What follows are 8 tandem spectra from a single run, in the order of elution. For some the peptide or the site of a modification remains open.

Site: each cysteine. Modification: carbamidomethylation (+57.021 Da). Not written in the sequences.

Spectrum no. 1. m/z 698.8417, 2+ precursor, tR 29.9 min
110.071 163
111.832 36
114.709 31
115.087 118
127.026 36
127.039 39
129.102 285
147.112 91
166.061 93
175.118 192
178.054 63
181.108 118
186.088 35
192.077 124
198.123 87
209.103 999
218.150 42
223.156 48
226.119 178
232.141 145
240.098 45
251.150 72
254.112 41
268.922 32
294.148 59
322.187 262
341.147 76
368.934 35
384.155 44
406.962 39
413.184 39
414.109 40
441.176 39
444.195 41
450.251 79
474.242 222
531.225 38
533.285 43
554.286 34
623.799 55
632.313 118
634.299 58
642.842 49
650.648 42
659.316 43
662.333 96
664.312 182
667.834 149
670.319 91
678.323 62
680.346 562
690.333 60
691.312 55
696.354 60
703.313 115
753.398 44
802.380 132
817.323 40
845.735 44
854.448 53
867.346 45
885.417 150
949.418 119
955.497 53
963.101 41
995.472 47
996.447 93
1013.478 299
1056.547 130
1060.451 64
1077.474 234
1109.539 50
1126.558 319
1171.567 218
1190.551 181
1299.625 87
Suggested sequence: PQDTTTTTTTTTK [highly likely, 90%]
Modifications: none; Formula: C56H97N15O26; Bond coverage: 8 of 12
Marked peaks: y1-H2O at 129.102, y11 at 1171.567, b2 at 226.119, y10 at 1056.547, y1 at 147.112, a2 at 198.123, y12 at 1299.625, y4 at 450.251, b3 at 341.147, precursor-NH3 2+ at 690.333, y9 at 955.497, y8 at 854.448, y7 at 753.398

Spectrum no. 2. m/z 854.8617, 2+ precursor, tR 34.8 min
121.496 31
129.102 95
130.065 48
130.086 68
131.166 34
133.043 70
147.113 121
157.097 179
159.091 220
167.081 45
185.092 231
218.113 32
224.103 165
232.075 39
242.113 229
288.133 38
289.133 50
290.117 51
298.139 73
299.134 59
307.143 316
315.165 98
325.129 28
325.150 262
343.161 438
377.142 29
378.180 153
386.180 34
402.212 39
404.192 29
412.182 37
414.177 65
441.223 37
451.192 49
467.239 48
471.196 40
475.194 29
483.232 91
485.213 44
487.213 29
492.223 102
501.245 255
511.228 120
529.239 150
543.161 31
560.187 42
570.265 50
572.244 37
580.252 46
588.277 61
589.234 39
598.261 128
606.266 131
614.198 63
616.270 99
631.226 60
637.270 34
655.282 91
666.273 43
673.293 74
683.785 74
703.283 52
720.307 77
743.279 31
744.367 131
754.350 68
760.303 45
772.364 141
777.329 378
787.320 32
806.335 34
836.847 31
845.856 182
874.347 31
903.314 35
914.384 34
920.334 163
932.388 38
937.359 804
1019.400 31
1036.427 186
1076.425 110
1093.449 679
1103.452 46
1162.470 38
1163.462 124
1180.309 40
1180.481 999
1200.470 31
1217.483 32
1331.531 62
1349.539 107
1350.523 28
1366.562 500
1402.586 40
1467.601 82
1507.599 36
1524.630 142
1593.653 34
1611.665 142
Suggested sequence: PSGTWSGVCGNNNACK [almost certain, 99%]
Modifications: only the fixed ones; Formula: C68H105N23O25S2; Bond coverage: 15 of 15
Marked peaks: y11 at 1180.481, y8 at 937.359, y10 at 1093.449, y12 at 1366.562, b4 at 343.161, y7 at 777.329, y2 at 307.143, b4-H2O at 325.150, a5 at 501.245, b2 at 185.092, b3 at 242.113, imm(W) at 159.091, y9 at 1036.427, precursor-H2O 2+ at 845.856, a2 at 157.097, b3-H2O at 224.103, y8-NH3 at 920.334, y3 at 378.180, b5 at 529.239, y15 at 1611.665, y14 at 1524.630, b8 at 772.364, y5 at 606.266, a8 at 744.367, b6-H2O at 598.261, y11-NH3 at 1163.462, y1 at 147.113, b5-H2O at 511.228, y10-NH3 at 1076.425, y12-NH3 at 1349.539, y4 at 492.223, b6 at 616.270, a4 at 315.165, y1-H2O at 129.102, b7-H2O at 655.282, y13 at 1467.601, y6 at 720.307, b7 at 673.293, y12 2+ at 683.785, imm(C(cam)) at 133.043, b8-H2O at 754.350, y1-NH3 at 130.086, b13 at 1331.531, a6 at 588.277, y6-NH3 at 703.283, y2-NH3 at 290.117, y2-H2O at 289.133, b11 at 1103.452, b2-H2O at 167.081, y7-NH3 at 760.303, b14 at 1402.586, int(AC) at 232.075, y5-NH3 at 589.234, b9 at 932.388, int(TW) at 288.133, y11-H2O at 1162.470, y14-NH3 at 1507.599, y15-H2O at 1593.653, b9-H2O at 914.384, y15 2+ at 806.335, y9-NH3 at 1019.400, b12-NH3 at 1200.470, y4-NH3 at 475.194

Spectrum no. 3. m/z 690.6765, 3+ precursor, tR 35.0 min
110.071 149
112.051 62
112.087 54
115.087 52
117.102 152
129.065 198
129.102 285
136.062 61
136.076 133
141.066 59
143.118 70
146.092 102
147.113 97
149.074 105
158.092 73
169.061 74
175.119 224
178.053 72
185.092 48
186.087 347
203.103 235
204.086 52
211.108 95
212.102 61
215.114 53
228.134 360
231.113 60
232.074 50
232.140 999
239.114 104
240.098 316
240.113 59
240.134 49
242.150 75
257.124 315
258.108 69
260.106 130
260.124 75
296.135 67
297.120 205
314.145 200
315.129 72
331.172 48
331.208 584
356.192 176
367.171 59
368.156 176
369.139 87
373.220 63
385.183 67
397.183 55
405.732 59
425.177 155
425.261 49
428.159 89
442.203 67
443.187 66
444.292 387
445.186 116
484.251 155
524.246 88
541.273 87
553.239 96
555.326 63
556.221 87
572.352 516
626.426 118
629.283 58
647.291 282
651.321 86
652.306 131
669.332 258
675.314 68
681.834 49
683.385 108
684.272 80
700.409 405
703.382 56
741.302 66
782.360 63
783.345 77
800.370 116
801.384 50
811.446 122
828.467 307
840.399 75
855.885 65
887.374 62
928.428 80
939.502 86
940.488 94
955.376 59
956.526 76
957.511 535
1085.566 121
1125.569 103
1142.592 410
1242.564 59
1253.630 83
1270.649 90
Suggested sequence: VQQQGQMQGQQ(deam)QQQIVGR [highly likely, 90%]; or VQQQGQMQGQ(deam)QQQQIVGR [less likely, 5%]
Too few site-determining ions to place the modification firmly.
Modifications: deamidation on Q11; Formula: C83H140N30O30S; Bond coverage: 16 of 17
Marked peaks, taking the likeliest candidate: y2 at 232.140, y3 at 331.208, y8 at 957.511, y5 at 572.352, y10 at 1142.592, y6 at 700.409, y4 at 444.292, b2 at 228.134, int(QG) at 186.087, int(QQ) at 257.124, y7 at 828.467, b6 at 669.332, y1 at 175.119, int(QQG) at 314.145, b3 at 356.192, b4 at 484.251, b6-NH3 at 652.306, int(QM) at 260.106, y7-NH3 at 811.446, y9 at 1085.566, b7 at 800.370, int(QGQM) at 445.186, y6-NH3 at 683.385, y10-NH3 at 1125.569, b2-NH3 at 211.108, y8-NH3 at 940.488, y11 at 1270.649, b5-NH3 at 524.246, b5 at 541.273, b6-H2O at 651.321, y11-NH3 at 1253.630, b8 at 928.428, b7-NH3 at 783.345, int(QI) at 242.150, y1-NH3 at 158.092, int(GQQ(deam)) at 315.129, int(QQ(deam)) at 258.108, int(QQQG) at 442.203, int(QQQ) at 385.183, int(QGQQ(deam)) at 443.187, b7-H2O at 782.360, y5-NH3 at 555.326, imm(R-NH3) at 112.087, y2-NH3 at 215.114

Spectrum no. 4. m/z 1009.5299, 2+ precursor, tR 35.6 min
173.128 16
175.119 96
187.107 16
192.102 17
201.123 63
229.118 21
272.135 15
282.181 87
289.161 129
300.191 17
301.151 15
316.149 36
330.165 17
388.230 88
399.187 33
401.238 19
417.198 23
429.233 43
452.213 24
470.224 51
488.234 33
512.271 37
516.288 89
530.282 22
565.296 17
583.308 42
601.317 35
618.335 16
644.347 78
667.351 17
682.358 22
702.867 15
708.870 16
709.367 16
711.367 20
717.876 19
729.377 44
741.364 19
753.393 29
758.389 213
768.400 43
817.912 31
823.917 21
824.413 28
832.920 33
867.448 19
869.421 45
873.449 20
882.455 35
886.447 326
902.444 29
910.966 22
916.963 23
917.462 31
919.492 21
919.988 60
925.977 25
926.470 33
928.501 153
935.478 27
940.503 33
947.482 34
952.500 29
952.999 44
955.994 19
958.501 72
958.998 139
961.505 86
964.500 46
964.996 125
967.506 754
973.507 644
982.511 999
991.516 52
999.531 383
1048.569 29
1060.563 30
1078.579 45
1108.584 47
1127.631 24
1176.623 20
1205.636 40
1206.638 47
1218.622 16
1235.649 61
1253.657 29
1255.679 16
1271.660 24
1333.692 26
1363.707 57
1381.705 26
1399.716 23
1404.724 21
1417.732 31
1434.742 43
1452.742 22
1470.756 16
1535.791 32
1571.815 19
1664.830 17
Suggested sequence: ISVETAQK(hex)LQNQQVNR [highly likely, 90%]
Modifications: a hexose on K8; Formula: C83H144N26O32; Bond coverage: 14 of 15
Marked peaks: y8-NH3 at 982.511, y8 at 999.531, y7 at 886.447, y6 at 758.389, y2 at 289.161, y1 at 175.119, y4 at 516.288, y3 at 388.230, b3-H2O at 282.181, y5 at 644.347, b2 at 201.123, y7-NH3 at 869.421, b7 at 729.377, b4 at 429.233, b6-H2O at 583.308, b5-H2O at 512.271, int(SVE) at 316.149, b6 at 601.317, y10 at 1417.732, int(SVET) at 417.198, b5 at 530.282, int(VE) at 229.118, b7-H2O at 711.367, y6-NH3 at 741.364, y12-H2O at 1571.815, a4 at 401.238, b3 at 300.191, int(VET) at 330.165, int(SV) at 187.107, y10 2+ at 709.367, a2 at 173.128, y2-NH3 at 272.135, int(TAQ) at 301.151

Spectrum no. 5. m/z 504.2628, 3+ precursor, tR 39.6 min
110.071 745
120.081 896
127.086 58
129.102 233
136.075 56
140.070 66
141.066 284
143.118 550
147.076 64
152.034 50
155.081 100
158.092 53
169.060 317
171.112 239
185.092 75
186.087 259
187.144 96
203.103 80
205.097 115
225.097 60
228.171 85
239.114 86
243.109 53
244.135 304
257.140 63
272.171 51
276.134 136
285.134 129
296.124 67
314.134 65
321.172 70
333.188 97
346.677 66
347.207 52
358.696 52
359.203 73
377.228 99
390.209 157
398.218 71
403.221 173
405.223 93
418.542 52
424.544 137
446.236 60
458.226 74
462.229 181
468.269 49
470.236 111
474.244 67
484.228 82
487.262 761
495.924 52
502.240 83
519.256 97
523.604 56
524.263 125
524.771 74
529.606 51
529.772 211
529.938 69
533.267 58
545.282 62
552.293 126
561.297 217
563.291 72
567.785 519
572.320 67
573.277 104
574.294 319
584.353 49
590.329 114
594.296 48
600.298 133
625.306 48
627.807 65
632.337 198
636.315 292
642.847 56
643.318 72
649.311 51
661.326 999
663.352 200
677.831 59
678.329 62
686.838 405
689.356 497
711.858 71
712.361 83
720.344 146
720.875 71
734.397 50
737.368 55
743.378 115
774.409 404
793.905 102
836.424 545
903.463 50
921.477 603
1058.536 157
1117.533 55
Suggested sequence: ANGPLHFISSPSRQ [almost certain, 99%]
Modifications: none; Formula: C66H103N21O20; Bond coverage: 10 of 13
Marked peaks: y6 at 661.326, imm(F) at 120.081, y4 at 487.262, imm(H) at 110.071, y8 at 921.477, y7 at 774.409, y5 at 574.294, b2-NH3 at 169.060, y4 2+ at 244.135, b2 at 186.087, y9 2+ at 529.772, y12 2+ at 663.352, y3 at 390.209, y9 at 1058.536, b7-NH3 at 720.344, int(HF) at 285.134, y4-NH3 at 470.236, b6-NH3 at 573.277, int(GP) at 155.081, int(GPLH) at 405.223, y13-NH3 2+ isotope at 712.361, int(SP) at 185.092, y6-H2O at 643.318, int(LHF) at 398.218, y13-NH3 2+ at 711.858, y1 at 147.076, int(HF-CO) at 257.140, b3-H2O at 225.097, int(GP-CO) at 127.086, b7 at 737.368, b3 at 243.109, a2 at 158.092, y8-H2O at 903.463

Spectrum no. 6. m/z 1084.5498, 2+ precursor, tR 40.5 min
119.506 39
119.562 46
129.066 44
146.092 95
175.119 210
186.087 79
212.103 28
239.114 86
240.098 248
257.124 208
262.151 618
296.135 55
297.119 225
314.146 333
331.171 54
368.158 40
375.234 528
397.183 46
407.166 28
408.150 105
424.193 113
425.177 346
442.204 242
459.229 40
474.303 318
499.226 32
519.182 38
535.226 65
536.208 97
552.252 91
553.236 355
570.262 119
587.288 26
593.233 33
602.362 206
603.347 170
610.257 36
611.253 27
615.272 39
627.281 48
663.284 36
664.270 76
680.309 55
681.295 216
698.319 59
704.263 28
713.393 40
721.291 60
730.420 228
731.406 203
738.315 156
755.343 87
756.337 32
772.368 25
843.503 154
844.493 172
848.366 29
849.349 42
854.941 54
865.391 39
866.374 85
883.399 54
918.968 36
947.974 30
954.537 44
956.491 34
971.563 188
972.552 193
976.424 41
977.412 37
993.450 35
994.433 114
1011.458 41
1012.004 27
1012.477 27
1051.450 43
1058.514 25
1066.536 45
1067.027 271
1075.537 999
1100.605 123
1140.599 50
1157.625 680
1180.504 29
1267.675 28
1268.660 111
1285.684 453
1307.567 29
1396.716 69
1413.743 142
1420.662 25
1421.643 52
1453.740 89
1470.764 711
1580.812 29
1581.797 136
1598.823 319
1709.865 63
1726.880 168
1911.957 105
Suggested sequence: QQGQQQGQQGQ(deam)QLQQVISR [highly likely, 90%]; or QQGQQQGQQGQQ(deam)LQQVISR [less likely, 5%]
Too few site-determining ions to place the modification firmly.
Modifications: deamidation on Q11; Formula: C87H146N32O33; Bond coverage: 17 of 18
Marked peaks, taking the likeliest candidate: precursor-H2O 2+ at 1075.537, y13 at 1470.764, y10 at 1157.625, y2 at 262.151, y3 at 375.234, y11 at 1285.684, b5-NH3 at 553.236, b4-NH3 at 425.177, b3 at 314.146, y14 at 1598.823, y4 at 474.303, b2-NH3 at 240.098, b4 at 442.204, y6 at 730.420, b3-NH3 at 297.119, b6-NH3 at 681.295, y1 at 175.119, b2 at 257.124, y5 at 602.362, y8 at 971.563, y15 at 1726.880, b7-NH3 at 738.315, y7 at 843.503, y12 at 1413.743, y14-NH3 at 1581.797, y9 at 1100.605, b5 at 570.262, b9-NH3 at 994.433, b4-H2O at 424.193, y11-NH3 at 1268.660, y17 at 1911.957, b5-H2O at 552.252, y13-NH3 at 1453.740, b7 at 755.343, b2-H2O at 239.114, b8-NH3 at 866.374, int(QG) at 186.087, y12-NH3 at 1396.716, y15-NH3 at 1709.865, b6 at 698.319, b3-H2O at 296.135, b6-H2O at 680.309, b8 at 883.399, y15-H2O 2+ at 854.941, b13-NH3 at 1421.643, y10-NH3 at 1140.599, y8-NH3 at 954.537, b10-NH3 at 1051.450, b9 at 1011.458, y6-NH3 at 713.393, b8-H2O at 865.391, y16-H2O 2+ at 918.968, b9-H2O at 993.450, y17 2+ at 956.491, y17-NH3 2+ at 947.974, b12-H2O at 1307.567, y14-H2O at 1580.812, b11-NH3 at 1180.504, y11-H2O at 1267.675, y18-NH3 2+ at 1012.004, b13-H2O at 1420.662

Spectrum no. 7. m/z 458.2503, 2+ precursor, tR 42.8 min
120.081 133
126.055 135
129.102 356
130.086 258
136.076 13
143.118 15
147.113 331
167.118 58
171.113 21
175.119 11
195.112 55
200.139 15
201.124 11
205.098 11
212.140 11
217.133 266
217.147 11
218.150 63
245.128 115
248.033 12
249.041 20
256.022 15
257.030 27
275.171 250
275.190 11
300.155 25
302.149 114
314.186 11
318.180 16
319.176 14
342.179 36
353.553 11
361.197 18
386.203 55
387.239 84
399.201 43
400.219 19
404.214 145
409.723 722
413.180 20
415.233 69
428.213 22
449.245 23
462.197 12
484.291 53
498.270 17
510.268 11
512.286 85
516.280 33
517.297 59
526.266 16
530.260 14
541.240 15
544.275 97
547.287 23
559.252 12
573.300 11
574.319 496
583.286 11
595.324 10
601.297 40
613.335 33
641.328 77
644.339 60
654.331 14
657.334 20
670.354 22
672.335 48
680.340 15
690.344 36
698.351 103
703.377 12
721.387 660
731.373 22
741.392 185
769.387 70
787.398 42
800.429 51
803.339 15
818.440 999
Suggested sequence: PPFGLEGAK [almost certain, 99%]
Modifications: none; Formula: C43H66N10O12; Bond coverage: 8 of 8
Marked peaks: y8 at 818.440, y8 2+ at 409.723, y7 at 721.387, y6 at 574.319, y1-H2O at 129.102, y1 at 147.113, int(PF-CO) at 217.133, y1-NH3 at 130.086, y3 at 275.171, a8 at 741.392, y4 at 404.214, imm(F) at 120.081, int(PF) at 245.128, int(PFG) at 302.149, b7 at 698.351, int(PFGLE) at 544.275, b5 at 512.286, b6 at 641.328, b8 at 769.387, int(PFGL) at 415.233, y2 at 218.150, y5 at 517.297, a2 at 167.118, y4-H2O at 386.203, b2 at 195.112, a5 at 484.291, y8-H2O at 800.429, b4 at 399.201, int(PFGLEG) at 601.297, b3 at 342.179, a6 at 613.335, int(GLE) at 300.155, precursor-H2O 2+ at 449.245, a7 at 670.354, int(GL) at 171.113, y7 2+ at 361.197, int(FGL) at 318.180, y2-H2O at 200.139, int(GL-CO) at 143.118, b7-H2O at 680.340, y7-H2O at 703.377, y2-NH3 at 201.124, a3 at 314.186, int(FG) at 205.098

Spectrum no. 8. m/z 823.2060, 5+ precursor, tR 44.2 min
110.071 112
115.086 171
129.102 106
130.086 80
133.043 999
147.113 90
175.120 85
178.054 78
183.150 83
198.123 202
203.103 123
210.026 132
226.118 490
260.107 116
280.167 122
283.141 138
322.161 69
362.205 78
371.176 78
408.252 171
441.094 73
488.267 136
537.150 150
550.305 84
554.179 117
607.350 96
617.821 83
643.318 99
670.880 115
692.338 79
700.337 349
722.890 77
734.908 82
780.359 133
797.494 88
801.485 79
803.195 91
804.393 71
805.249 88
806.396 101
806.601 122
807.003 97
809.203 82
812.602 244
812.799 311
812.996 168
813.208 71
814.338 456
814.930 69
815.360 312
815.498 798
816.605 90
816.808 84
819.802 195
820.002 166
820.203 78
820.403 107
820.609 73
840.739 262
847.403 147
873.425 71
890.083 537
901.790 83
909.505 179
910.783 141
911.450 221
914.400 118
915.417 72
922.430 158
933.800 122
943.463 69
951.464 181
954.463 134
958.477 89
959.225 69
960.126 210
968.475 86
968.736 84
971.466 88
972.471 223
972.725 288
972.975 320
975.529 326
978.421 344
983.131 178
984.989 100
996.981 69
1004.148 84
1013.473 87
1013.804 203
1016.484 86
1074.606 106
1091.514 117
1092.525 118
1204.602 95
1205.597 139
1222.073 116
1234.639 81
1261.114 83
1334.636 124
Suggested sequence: PQGPQQRPPLLQQCCNELHQEEPLCVCPTLK(me)GASK [less likely, 35%]; or something else [more likely than not, 65%]
Marked peaks: imm(C(cam)) at 133.043, y8 at 815.498, b22 3+ at 890.083, b2 at 226.118, y9 at 975.529, b24 3+ at 960.126, b25 3+ isotope at 1013.804, a2 at 198.123, precursor-NH3 5+ at 819.802, y8 2+ at 408.252, precursor-NH3 5+ isotope at 820.002, b23 3+ at 922.430, b20 2+ at 1205.597, b3 at 283.141, y9 2+ at 488.267, b22 2+ at 1334.636, b12 2+ at 670.880, imm(H) at 110.071, precursor-NH3 5+ 3rd isotope at 820.403, y1-H2O at 129.102, y10 at 1074.606, b14-NH3 2+ at 806.396, y1 at 147.113, y8-H2O at 797.494, b25 3+ at 1013.473, b17 2+ at 1016.484, b10 2+ at 550.305, y11 2+ at 617.821, b21-H2O 2+ at 1261.114, b13 2+ at 734.908, y11 at 1234.639, y1-NH3 at 130.086, y4 at 362.205, int(PLC) at 371.176, precursor-NH3 5+ 2nd isotope at 820.203, y13 2+ at 722.890, b14 2+ at 814.930

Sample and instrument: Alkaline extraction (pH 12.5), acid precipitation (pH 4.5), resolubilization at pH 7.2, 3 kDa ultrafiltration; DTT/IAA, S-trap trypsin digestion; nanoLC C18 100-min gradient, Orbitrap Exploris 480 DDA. Conditions of this sample: organism: Brassica napus; material: rapeseed protein isolate; extract: alkaline extraction, acid precipitation, soluble at pH 7.2, ultrafiltration 3 kDa. Protein digestion was performed with trypsin. MS instrument: Orbitrap Exploris 480 | fragmentation: HCD.